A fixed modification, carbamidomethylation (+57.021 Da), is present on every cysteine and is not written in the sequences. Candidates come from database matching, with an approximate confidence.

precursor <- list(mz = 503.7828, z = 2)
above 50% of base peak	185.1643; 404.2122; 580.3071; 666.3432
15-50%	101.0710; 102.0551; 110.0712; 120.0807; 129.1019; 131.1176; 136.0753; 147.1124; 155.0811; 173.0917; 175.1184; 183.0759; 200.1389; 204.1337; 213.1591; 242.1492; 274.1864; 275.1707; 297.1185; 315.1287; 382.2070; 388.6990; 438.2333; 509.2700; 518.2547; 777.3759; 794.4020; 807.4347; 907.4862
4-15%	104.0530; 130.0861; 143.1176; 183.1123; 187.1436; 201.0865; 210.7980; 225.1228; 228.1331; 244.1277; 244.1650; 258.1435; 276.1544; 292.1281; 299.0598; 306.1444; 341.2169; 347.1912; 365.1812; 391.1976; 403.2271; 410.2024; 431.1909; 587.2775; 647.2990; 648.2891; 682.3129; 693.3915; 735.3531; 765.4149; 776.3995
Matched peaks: 185.1643 a(2)+; 666.3432 y(6)+; 404.2122 y(4)+; 794.4020 y(7)+; 777.3759 y(7)-NH3+; 129.1019 y(1)-H2O+; 147.1124 y(1)+; 136.0753 imm Y; 101.0710 imm Q; 213.1591 b(2)+; 102.0551 imm E; 388.6990 y(7)-H2O++; 907.4862 y(8)+; 276.1544 y(2)+; 258.1435 y(2)-H2O+; 130.0861 y(1)-NH3+; 391.1976 QYV internal; 228.1331 VGA internal; 347.1912 y(3)+; 341.2169 b(3)+
Assignment: VLQYVGAEK (0.99)
Mods: none | Theoretical neutral mass: 1005.5495 Da | Error: +1.5 ppm | Explained intensity: 41% | Order not fixed by the main ion series: Y4-V5

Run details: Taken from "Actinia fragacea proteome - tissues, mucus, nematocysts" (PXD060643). The sample is from Actinia fragacea. Experimental condition: material: nematocysts; extract: SDT buffer protein extract, trypsin digest. Digestion enzyme: trypsin. Acquired on Q Exactive HF.